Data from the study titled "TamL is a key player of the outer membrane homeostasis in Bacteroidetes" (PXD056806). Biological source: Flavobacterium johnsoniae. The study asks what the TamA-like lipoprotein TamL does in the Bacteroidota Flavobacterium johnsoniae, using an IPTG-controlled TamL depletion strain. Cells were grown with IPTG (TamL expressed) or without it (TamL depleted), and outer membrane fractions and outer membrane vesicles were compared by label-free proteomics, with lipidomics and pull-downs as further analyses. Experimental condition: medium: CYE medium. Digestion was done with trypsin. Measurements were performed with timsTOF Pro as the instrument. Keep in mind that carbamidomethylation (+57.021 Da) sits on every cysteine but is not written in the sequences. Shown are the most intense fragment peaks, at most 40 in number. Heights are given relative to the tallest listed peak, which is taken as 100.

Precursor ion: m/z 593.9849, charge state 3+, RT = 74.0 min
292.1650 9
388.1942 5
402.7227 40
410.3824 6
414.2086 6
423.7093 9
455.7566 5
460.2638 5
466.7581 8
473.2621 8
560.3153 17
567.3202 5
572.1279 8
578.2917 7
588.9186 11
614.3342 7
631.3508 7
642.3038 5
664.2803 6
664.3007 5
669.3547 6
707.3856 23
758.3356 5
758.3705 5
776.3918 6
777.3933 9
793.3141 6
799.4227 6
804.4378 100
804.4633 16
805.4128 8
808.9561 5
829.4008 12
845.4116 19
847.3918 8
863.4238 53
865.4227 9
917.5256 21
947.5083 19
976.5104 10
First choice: YKVGEQASLPFLNWK
Estimated probability: 0.99
Chemical formula: C85H126N20O22 | Calculated monoisotopic mass: 1778.9356 Da | Precursor mass error: -1.5 ppm | Cleavages seen: 6 of 14 | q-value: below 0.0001 | Protein match: non-specific protein-tyrosine kinase (wzc, A5FN22) | Taxon: Flavobacterium johnsoniae
Matched peaks:
292.1650 9 b2
388.1942 5 ?
402.7227 40 y6^2
410.3824 6 ?
414.2086 6 ?
423.7093 9 ?
455.7566 5 ?
460.2638 5 ?
466.7581 8 ?
473.2621 8 ?
560.3153 17 y4
567.3202 5 ?
572.1279 8 ?
578.2917 7 ?
588.9186 11 ?
614.3342 7 ?
631.3508 7 ?
642.3038 5 ?
664.2803 6 ?
664.3007 5 ?
669.3547 6 ?
707.3856 23 y5
758.3356 5 ?
758.3705 5 ?
776.3918 6 b7
777.3933 9 ?
793.3141 6 ?
799.4227 6 ?
804.4378 100 y6
804.4633 16 ?
805.4128 8 ?
808.9561 5 ?
829.4008 12 ?
845.4116 19 b8-H2O
847.3918 8 ?
863.4238 53 b8
865.4227 9 ?
917.5256 21 y7
947.5083 19 ?
976.5104 10 b9